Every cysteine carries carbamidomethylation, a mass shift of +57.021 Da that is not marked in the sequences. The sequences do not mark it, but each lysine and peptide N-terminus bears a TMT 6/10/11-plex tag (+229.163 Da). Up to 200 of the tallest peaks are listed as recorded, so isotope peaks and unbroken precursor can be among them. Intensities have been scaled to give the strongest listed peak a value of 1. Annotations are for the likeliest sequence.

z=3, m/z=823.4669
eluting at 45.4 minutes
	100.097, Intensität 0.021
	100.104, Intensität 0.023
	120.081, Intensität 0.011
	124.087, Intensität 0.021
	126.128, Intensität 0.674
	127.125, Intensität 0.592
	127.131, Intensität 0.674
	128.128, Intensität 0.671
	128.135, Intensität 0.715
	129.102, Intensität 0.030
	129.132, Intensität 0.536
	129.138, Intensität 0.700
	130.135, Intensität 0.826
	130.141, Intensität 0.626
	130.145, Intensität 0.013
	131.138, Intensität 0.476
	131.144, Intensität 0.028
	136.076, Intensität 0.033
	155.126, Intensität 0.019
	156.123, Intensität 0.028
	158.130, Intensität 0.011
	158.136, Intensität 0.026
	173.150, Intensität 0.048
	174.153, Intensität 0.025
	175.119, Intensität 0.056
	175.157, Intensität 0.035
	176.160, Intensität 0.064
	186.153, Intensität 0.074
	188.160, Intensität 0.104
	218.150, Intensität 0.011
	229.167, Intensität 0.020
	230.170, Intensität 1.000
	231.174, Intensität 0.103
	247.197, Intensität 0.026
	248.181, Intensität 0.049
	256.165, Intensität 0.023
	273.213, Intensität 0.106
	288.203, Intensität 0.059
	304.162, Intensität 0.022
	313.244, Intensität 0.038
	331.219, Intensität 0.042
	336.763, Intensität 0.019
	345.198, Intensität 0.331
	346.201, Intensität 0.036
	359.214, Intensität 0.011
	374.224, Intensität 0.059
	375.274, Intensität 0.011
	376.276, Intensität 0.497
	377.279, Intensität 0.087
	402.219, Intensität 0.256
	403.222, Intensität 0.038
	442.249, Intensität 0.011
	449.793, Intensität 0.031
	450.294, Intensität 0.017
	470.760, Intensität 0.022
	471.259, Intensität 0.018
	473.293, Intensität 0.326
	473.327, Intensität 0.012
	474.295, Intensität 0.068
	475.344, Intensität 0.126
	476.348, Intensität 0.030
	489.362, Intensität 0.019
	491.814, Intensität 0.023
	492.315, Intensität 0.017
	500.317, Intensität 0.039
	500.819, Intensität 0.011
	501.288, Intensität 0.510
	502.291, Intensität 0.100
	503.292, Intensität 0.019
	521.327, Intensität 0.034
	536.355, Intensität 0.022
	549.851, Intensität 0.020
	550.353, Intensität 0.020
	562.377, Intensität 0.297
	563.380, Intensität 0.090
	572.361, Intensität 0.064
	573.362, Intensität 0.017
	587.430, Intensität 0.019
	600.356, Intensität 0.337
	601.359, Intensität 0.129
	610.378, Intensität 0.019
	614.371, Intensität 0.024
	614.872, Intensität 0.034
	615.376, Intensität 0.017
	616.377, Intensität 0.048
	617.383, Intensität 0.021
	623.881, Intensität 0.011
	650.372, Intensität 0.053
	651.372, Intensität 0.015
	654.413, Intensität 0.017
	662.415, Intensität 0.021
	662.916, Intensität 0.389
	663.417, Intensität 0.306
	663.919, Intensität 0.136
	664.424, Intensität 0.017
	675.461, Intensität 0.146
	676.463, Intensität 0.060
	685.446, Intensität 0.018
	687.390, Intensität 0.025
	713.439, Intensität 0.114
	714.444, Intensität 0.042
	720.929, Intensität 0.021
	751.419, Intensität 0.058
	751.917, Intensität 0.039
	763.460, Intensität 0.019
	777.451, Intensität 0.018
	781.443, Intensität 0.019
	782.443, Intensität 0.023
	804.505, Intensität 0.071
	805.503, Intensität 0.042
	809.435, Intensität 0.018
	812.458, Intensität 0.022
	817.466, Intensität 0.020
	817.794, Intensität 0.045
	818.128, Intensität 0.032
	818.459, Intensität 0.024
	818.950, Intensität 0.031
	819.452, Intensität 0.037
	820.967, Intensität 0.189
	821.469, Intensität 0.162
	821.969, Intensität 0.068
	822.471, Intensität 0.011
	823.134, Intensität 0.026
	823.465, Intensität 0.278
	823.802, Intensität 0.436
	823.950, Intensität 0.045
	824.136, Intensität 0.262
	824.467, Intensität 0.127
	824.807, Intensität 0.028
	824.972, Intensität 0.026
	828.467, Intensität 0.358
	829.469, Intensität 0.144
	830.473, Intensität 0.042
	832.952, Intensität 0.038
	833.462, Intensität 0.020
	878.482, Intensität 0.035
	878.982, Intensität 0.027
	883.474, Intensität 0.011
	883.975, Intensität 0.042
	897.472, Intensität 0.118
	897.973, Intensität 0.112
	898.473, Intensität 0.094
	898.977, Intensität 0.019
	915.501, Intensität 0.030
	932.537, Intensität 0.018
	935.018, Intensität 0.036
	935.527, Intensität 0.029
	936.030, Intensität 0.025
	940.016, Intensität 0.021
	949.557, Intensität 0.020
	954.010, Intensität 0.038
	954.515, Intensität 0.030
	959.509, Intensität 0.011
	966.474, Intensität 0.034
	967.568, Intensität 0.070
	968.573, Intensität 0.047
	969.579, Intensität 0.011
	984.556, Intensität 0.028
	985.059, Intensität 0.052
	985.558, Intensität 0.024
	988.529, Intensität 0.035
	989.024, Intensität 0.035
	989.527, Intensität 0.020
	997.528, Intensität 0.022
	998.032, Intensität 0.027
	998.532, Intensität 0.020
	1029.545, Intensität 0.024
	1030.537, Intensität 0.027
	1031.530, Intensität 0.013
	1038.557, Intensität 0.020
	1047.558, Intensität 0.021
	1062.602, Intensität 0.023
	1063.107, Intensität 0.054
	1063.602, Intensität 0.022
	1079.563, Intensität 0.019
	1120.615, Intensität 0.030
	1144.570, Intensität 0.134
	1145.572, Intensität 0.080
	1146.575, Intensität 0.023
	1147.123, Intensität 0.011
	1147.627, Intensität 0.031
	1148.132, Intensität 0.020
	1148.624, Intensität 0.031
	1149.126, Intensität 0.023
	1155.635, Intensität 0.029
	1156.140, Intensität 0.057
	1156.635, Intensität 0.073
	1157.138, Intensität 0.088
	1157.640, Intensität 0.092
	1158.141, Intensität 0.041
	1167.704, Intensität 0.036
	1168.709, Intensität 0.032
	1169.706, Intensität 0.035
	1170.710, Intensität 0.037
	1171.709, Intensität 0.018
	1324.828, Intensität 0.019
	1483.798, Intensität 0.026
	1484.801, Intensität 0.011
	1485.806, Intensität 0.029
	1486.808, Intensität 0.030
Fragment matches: 376.276 -> y1 +K | 475.344 -> y2 +V | 562.377 -> y3 +S | 675.461 -> y4 +I | 804.505 -> y5 +E | 967.568 -> y6 +Y | 1324.828 -> y7 +K | 662.916 -> y7^2 | 777.451 -> y9^2 +ND | 820.967 -> y10^2 +S | 878.482 -> y11^2 +D | 935.018 -> y12^2 +L | 984.556 -> y13^2 +V | 1062.602 -> y15^2 +GV | 345.198 -> b1 +N[+0.9840] | 402.219 -> b2 +G | 501.288 -> b3 +V | 600.356 -> b4 +V | 713.439 -> b5 +L | 828.467 -> b6 +D | 915.501 -> b7 +S | 1029.545 -> b8 +N | 1144.570 -> b9 +D | 751.419 -> b10^2 +K | 832.952 -> b11^2 +Y | 897.472 -> b12^2 +E | 954.010 -> b13^2 +I | 997.528 -> b14^2 +S | 949.557 -> y6-H2O | 812.458 -> y10-NH3^2 | 988.529 -> b14-H2O^2 | 1038.557 -> b15-NH3^2 | 374.224 -> a2 | 473.293 -> a3 | 572.361 -> a4 | 685.446 -> a5 | 817.466 -> parent-H2O^3 | 817.794 -> parent-NH3^3 | 823.465 -> parent^3 | 256.165 -> internal GVV | 521.327 -> internal KY | 650.372 -> internal KYE | 763.460 -> internal KYEI | 136.076 -> Imm-Y | 230.170 -> tag ion | 126.128 -> tag reporter | 127.125 -> tag reporter | 127.131 -> tag reporter | 128.128 -> tag reporter | 128.135 -> tag reporter | 129.132 -> tag reporter | 129.138 -> tag reporter | 130.135 -> tag reporter | 130.141 -> tag reporter | 130.145 -> tag reporter | 131.138 -> tag reporter | 131.144 -> tag reporter | 231.174 -> tag ion+i | 346.201 -> b1+i | 377.279 -> y1+i | 403.222 -> b2+i | 474.295 -> a3+i | 476.348 -> y2+i | 502.291 -> b3+i | 503.292 -> b3+2i | 563.380 -> y3+i | 573.362 -> a4+i | 601.359 -> b4+i | 651.372 -> internal KYE+i | 663.417 -> y7^2+i | 663.919 -> y7^2+2i | 664.424 -> y7^2+3i | 676.463 -> y4+i | 714.444 -> b5+i | 751.917 -> b10^2+i | 805.503 -> y5+i | 818.128 -> parent-NH3^3+i | 818.459 -> parent-NH3^3+2i | 821.469 -> y10^2+i | 821.969 -> y10^2+2i | 822.471 -> y10^2+3i | 823.802 -> parent^3+i | 824.136 -> parent^3+2i | 824.467 -> parent^3+3i | 829.469 -> b6+i | 830.473 -> b6+2i | 878.982 -> y11^2+i | 897.973 -> b12^2+i | 898.473 -> b12^2+2i | 898.977 -> b12^2+3i | 935.527 -> y12^2+i | 936.030 -> y12^2+2i | 954.515 -> b13^2+i | 968.573 -> y6+i | 969.579 -> y6+2i | 985.059 -> y13^2+i | 985.558 -> y13^2+2i | 989.024 -> b14-H2O^2+i | 989.527 -> b14-H2O^2+2i | 998.032 -> b14^2+i | 998.532 -> b14^2+2i | 1063.107 -> y15^2+i | 1063.602 -> y15^2+2i | 1145.572 -> b9+i | 1146.575 -> b9+2i
Proposed peptides:
1. N[+0.9840]GVVLDSNDKYEISVK 0.99
PTMs: deamidation on N1
Elemental formula: C101[13C]12H185N22[15N]3O35
Calculated mass: 2467.3779 Da
Error: +0.4 ppm
Intensity explained: 85%
Protein match: Titin (Ttn, A2ASS6)
Location: 2749-2764
Stretches of unproven order: none

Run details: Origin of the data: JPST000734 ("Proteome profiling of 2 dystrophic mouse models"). The sample was sourced from Mus musculus. Experimental condition: strain: C57BL/6 background; material: tibialis anterior muscle; health: mixed: healthy and Duchenne muscular dystrophy models; time: 80 weeks of age; multiplexed genotypes: wild type, mdx, mdx52 (3 mice each); fraction: IEF fraction 29. Digestion was done with trypsin. Acquired on Q Exactive with HCD.